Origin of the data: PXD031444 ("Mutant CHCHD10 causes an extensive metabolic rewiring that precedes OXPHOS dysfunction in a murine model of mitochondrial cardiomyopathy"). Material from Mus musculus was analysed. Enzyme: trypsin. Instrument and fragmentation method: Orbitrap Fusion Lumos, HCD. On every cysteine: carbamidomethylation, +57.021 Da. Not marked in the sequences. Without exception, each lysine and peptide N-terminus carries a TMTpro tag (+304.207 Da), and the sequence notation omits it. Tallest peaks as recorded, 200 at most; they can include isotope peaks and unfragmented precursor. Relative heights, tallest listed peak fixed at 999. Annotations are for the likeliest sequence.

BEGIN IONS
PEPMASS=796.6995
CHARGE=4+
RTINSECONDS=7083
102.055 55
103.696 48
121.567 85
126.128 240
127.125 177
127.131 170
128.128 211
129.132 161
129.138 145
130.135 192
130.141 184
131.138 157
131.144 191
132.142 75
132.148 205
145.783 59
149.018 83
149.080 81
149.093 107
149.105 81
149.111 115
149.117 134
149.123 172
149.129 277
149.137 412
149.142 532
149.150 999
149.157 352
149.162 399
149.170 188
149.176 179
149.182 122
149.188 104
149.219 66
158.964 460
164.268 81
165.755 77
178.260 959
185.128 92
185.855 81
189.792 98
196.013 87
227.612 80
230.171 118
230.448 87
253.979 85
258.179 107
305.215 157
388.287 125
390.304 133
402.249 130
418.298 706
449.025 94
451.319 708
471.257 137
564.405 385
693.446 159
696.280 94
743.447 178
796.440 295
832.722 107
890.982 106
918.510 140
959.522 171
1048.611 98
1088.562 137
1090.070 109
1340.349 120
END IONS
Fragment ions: 102.06 Imm-E | 126.13 tag reporter | 127.13 tag reporter | 127.13 tag reporter | 128.13 tag reporter | 129.13 tag reporter | 129.14 tag reporter | 130.14 tag reporter | 130.14 tag reporter | 131.14 tag reporter | 131.14 tag reporter | 132.14 tag reporter | 132.15 tag reporter | 305.22 tag ion | 390.30 a1 | 402.25 y4-H2O++ | 418.30 b1 | 451.32 y1 | 564.41 y2 | 693.45 y3 | 743.45 b4 | 918.51 b11++ | 959.52 b6 | 1048.61 y13++ | 1088.56 b7 | 1090.07 b14++
Best match: LPPMSEELSDKIDDLAQEIK (very likely)
Modified residues: only the fixed ones
Formula: C122[13C]21H238N26[15N]6O45S
Cleavages seen: 9 of 19
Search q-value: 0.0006
From protein: Laminin subunit alpha-2 (Lama2, Q60675)
Protein positions: 1859-1878
Species: Mus musculus
Precursor neutral mass: 3182.769 Da
Order not shown by the fragments: P2-M4, S5-E6, L8-K11, I12-D14, L15-Q17